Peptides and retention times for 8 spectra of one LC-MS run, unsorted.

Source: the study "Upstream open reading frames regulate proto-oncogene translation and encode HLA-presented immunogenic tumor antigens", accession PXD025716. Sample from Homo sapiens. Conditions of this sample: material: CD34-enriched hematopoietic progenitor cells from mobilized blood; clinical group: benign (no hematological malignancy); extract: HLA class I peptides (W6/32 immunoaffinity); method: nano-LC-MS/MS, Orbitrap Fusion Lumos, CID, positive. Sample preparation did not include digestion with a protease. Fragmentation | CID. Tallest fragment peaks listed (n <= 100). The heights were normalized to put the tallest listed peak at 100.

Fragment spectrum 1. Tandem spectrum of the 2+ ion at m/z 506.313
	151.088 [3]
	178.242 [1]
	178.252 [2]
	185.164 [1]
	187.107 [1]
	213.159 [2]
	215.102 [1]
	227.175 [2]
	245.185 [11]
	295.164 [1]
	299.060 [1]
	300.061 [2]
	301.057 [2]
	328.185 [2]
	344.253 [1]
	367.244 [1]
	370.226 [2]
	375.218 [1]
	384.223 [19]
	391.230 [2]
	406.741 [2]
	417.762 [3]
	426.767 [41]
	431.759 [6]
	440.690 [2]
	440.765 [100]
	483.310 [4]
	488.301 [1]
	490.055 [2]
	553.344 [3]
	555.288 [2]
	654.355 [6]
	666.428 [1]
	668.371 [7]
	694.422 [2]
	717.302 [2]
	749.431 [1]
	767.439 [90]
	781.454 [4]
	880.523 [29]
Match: LPRSVDVIL
Confidence in the match: 99%
Ions assigned:
245.185: y2 +IL
344.253: y3 +V
367.244: b3 +LPR
553.344: b5 +SV
668.371: b6 +D
767.439: b7 +V
384.223: b7^2
880.523: b8 +I
440.765: b8^2
227.175: y2-H2O
749.431: b7-H2O
375.218: b7-H2O^2
431.759: b8-H2O^2
185.164: internal-VI-CO
187.107: internal-SV
213.159: internal-VI
215.102: internal-VD
328.185: internal-DVI
555.288: internal-PRSVD
654.355: internal-PRSVDV
Recorded at 64.4 min

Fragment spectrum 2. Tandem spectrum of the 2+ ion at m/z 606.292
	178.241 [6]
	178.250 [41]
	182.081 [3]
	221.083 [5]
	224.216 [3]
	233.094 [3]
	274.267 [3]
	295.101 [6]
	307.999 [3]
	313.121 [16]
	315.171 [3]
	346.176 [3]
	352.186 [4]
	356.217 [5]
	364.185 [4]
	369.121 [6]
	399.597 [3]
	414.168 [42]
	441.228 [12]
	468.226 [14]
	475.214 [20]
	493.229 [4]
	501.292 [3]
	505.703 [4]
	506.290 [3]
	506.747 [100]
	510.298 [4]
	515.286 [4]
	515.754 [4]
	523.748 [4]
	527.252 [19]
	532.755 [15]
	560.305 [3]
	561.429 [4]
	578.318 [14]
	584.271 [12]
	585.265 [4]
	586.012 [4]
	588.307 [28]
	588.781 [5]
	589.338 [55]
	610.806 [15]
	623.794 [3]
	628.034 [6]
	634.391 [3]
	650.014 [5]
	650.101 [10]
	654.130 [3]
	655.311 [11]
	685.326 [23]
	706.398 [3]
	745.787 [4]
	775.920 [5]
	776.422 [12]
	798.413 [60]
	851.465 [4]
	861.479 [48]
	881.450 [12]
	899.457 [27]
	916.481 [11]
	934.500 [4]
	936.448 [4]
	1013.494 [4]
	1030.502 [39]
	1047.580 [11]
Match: QEWLQLTMY
Confidence in the match: 99%
Ions assigned:
182.081: y1 +Y
313.121: y2 +M
414.168: y3 +T
527.252: y4 +L
655.311: y5 +Q
685.326: b5
798.413: b6 +L
899.457: b7 +T
1030.502: b8 +M
881.450: b7-H2O
346.176: internal-LTM
Recorded at 94.8 min

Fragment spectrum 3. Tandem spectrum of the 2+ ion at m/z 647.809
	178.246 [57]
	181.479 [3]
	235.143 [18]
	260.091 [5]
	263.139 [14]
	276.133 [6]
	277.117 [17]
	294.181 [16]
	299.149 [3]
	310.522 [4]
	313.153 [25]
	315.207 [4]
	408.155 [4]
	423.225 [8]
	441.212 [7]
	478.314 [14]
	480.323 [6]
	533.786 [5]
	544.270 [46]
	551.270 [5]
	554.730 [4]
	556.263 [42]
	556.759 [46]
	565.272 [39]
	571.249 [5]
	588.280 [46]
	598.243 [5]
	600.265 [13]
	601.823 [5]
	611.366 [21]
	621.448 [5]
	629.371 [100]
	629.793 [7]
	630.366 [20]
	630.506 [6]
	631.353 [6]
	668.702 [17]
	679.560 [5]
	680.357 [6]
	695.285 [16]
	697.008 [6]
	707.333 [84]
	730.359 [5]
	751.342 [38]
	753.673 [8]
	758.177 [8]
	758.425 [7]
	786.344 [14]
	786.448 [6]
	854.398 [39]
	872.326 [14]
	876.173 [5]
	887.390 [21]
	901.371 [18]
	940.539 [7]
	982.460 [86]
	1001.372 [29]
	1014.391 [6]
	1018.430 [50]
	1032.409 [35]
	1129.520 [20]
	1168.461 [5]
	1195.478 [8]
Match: KENTAYFQFF
Confidence in the match: 99%
Ions assigned:
313.153: y2 +FF
441.212: y3 +Q
588.280: y4 +F
751.342: y5 +Y
544.270: b5
707.333: b6 +Y
854.398: b7 +F
982.460: b8 +Q
1129.520: b9 +F
565.272: b9^2
571.249: y4-NH3
556.263: b9-H2O^2
556.759: b9-NH3^2
276.133: internal-FQ
Recorded at 78.3 min

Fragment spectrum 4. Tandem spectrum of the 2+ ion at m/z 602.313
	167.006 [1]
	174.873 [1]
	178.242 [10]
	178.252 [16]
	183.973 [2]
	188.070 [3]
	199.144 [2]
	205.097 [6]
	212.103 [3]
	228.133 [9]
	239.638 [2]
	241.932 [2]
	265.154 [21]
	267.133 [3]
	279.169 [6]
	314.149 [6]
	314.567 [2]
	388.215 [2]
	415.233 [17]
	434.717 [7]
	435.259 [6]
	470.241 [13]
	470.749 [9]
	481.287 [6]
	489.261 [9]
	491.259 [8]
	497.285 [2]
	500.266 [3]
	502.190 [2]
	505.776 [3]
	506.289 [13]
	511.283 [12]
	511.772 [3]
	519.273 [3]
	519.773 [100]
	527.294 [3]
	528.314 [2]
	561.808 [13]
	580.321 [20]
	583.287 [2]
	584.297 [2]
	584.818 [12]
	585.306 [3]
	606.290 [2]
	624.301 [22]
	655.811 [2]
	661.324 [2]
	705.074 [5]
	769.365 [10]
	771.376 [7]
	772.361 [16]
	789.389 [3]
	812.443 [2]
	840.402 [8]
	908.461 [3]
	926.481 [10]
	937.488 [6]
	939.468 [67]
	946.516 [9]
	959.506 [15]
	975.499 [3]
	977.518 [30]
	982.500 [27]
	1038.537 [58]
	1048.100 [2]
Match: KYQYWAVVF
Confidence in the match: 99%
Ions assigned:
265.154: y2 +VF
435.259: y4 +AV
583.287: b4
769.365: b5 +W
840.402: b6 +A
939.468: b7 +V
470.241: b7^2
1038.537: b8 +V
519.773: b8^2
199.144: internal-VV
Recorded at 81.2 min

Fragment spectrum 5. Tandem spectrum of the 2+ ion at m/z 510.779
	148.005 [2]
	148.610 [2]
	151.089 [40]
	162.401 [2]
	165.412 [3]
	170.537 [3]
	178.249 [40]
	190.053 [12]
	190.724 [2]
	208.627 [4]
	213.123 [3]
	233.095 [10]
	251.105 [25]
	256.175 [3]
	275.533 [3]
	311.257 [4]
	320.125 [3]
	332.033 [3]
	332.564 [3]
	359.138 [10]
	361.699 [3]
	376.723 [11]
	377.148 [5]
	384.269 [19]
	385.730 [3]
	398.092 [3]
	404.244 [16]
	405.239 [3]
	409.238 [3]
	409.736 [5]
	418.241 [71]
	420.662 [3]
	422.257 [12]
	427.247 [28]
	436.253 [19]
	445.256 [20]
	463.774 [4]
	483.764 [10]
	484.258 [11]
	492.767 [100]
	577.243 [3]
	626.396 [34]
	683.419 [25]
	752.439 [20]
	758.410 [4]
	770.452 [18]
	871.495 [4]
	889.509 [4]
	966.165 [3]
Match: RVKEIGSTM
Confidence in the match: 99%
Ions assigned:
251.105: y2 +TM
256.175: b2 +RV
384.269: b3 +K
626.396: b5 +EI
683.419: b6 +G
770.452: b7 +S
385.730: b7^2
871.495: b8 +T
436.253: b8^2
233.095: y2-H2O
320.125: y3-H2O
377.148: y4-H2O
752.439: b7-H2O
376.723: b7-H2O^2
427.247: b8-H2O^2
Recorded at 18.4 min

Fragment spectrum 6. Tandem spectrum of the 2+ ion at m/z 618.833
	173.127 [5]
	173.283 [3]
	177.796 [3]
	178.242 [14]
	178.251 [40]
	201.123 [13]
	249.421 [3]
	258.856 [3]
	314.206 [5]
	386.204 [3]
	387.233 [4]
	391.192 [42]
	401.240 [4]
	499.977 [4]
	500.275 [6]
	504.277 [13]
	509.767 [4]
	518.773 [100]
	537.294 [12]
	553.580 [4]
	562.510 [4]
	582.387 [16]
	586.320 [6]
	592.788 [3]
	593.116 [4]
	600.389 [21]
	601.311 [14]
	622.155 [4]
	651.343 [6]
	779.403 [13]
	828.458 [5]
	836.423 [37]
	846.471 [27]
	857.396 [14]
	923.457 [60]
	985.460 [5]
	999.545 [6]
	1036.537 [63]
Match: TVISGQFLSER
Confidence in the match: 99%
Ions assigned:
391.192: y3 +SER
504.277: y4 +L
651.343: y5 +F
779.403: y6 +Q
836.423: y7 +G
923.457: y8 +S
1036.537: y9 +I
518.773: y9^2
201.123: b2 +TV
314.206: b3 +I
401.240: b4 +S
586.320: b6 +GQ
846.471: b8 +FL
509.767: y9-H2O^2
828.458: b8-H2O
173.127: a2
386.204: internal-ISGQ
Recorded at 54.8 min

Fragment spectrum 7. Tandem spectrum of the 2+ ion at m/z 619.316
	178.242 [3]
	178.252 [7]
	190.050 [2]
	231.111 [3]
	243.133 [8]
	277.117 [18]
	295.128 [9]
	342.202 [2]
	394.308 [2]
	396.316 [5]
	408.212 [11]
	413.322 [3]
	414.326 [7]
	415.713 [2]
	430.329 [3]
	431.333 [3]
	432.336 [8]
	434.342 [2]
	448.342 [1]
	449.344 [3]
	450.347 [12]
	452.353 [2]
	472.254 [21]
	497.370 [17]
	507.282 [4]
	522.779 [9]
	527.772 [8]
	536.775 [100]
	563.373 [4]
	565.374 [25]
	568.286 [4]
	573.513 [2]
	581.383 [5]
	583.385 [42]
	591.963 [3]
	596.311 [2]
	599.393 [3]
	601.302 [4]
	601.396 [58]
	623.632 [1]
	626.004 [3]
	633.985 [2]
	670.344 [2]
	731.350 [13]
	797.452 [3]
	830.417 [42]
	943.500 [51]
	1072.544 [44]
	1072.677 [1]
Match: RYTFYVLEF
Confidence in the match: 99%
Ions assigned:
295.128: y2 +EF
408.212: y3 +L
507.282: y4 +V
670.344: y5 +Y
568.286: b4
731.350: b5 +Y
830.417: b6 +V
415.713: b6^2
943.500: b7 +L
472.254: b7^2
1072.544: b8 +E
536.775: b8^2
277.117: y2-H2O
527.772: b8-H2O^2
243.133: internal-LE
342.202: internal-VLE
Recorded at 88.9 min

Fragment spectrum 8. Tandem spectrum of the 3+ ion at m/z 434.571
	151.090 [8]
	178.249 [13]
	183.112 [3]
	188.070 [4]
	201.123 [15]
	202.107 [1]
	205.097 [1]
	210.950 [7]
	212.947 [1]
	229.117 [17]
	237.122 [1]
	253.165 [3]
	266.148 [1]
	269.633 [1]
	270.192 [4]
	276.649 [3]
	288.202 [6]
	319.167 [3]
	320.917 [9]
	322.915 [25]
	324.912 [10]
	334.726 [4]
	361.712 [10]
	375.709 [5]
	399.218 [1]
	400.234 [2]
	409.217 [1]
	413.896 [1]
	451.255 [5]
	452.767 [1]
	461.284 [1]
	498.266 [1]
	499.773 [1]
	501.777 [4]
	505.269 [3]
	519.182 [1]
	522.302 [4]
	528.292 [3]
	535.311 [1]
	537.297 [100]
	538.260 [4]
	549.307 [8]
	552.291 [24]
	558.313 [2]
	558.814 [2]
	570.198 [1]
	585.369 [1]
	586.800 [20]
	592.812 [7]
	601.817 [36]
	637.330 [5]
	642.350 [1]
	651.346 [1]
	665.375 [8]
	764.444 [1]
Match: VEATHVLPLHW
Confidence in the match: 99%
Ions assigned:
205.097: y1 +W
552.291: y4 +PLH
276.649: y4^2
665.375: y5 +L
764.444: y6 +V
451.255: y7^2 +H
501.777: y8^2 +T
537.297: y9^2 +A
601.817: y10^2 +E
229.117: b2 +VE
538.260: b5 +ATH
269.633: b5^2
637.330: b6 +V
319.167: b6^2
375.709: b7^2 +L
549.307: b10^2 +PLH
528.292: y9-H2O^2
592.812: y10-H2O^2
201.123: a2
409.217: internal-ATHV
461.284: internal-LPLH
Recorded at 64.7 min